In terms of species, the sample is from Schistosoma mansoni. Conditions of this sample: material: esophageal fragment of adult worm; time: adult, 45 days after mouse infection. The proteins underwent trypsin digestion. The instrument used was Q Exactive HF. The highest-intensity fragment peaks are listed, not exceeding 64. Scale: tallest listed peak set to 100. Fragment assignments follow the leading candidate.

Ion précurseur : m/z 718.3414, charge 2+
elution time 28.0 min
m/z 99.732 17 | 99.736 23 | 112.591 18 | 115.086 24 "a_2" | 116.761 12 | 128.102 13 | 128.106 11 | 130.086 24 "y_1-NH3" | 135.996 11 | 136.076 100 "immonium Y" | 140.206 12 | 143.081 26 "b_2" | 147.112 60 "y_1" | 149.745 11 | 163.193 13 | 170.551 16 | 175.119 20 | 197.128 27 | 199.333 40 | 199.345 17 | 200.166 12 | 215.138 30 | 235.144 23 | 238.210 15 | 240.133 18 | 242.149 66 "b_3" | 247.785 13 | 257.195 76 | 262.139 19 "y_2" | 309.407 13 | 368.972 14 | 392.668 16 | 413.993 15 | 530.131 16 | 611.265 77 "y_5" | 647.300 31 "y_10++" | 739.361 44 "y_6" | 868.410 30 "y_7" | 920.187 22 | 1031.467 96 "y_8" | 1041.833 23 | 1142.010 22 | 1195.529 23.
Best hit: AAVYYEKGEYDK [very strong, 99%]
Modified residues: none
Formula: C66H94N14O22
Error: +1.1 ppm
Matched intensity: 49%
Residues whose order the peaks leave open: G8-Y10